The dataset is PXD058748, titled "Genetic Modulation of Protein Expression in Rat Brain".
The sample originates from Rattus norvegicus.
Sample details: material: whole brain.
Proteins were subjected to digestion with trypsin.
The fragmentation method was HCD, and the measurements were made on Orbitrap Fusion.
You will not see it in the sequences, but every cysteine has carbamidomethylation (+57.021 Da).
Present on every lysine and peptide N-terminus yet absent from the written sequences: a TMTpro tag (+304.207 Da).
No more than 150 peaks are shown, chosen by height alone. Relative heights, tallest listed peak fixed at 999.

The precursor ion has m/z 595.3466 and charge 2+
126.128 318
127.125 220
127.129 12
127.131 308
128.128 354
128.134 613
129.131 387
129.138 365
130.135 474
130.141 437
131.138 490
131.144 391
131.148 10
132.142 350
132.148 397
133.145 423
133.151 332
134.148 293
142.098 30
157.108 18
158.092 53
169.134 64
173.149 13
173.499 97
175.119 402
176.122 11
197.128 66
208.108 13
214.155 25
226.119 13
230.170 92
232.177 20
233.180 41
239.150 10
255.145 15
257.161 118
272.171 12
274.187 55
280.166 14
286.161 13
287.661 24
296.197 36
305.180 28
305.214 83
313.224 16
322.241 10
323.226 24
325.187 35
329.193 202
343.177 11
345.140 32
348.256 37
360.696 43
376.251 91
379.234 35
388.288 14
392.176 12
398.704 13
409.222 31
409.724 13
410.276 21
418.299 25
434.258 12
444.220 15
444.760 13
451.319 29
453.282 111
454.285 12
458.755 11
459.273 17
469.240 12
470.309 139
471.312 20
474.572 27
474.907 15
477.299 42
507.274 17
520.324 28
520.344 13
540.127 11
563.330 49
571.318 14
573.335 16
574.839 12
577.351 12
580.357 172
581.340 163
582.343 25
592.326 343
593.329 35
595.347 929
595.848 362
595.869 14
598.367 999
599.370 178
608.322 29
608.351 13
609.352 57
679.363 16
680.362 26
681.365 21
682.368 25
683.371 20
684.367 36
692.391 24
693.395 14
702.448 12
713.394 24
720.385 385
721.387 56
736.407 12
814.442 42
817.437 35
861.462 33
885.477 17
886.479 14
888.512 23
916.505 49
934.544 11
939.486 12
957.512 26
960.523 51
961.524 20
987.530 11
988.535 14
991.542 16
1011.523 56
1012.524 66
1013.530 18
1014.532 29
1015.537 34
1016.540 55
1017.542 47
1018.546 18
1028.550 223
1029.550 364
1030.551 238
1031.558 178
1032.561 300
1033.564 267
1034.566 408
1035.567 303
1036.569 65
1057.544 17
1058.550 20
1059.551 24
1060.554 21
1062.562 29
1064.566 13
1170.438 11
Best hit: ATDQPVVR, probability 99%
Elemental formula: C45[13C]7H89N13[15N]2O16; Theoretical neutral mass: 1188.6787 Da; Error: -0.1 ppm; Intensity explained: 71%; Protein match: Regulating synaptic membrane exocytosis protein 1 (Rims1, Q9JIR4); Measured neutral mass: 1188.679 Da; Order taken from the database: none
Identified fragments: reporter ion 126.128, reporter ion 127.125, reporter ion 127.129, reporter ion 127.131, reporter ion 128.128, reporter ion 128.134, reporter ion 129.131, reporter ion 129.138, reporter ion 130.135, reporter ion 130.141, reporter ion 131.138, reporter ion 131.144, reporter ion 131.148, reporter ion 132.142, reporter ion 132.148, reporter ion 133.145, reporter ion 133.151, reporter ion 134.148, y(1)-H2O 157.108, y(1)-NH3 158.092, int(PV-CO) 169.134, y(1) 175.119, y(1) M+1 176.122, int(PV) 197.128, int(QP) 226.119, y(2)-NH3 257.161, y(2) 274.187, int(PVV) 296.197, whole tag 305.214, int(QPV) 325.187, int(TDQ) 345.140, a(1) 348.256, b(1) 376.251, y(4)-NH3 453.282, y(4)-NH3 M+1 454.285, y(4) 470.309, y(4) M+1 471.312, b(2) 477.299, y(5)-NH3 581.340, y(5)-NH3 M+1 582.343, b(3) 592.326, b(3) M+1 593.329, p(2+) 595.347, p(2+) M+1 595.848, y(5) 598.367, y(5) M+1 599.370, a(4) 692.391, a(4) M+1 693.395, y(6) 713.394, b(4) 720.385, b(4) M+1 721.387, y(7) 814.442, b(5) 817.437, a(6) 888.512, b(6) 916.505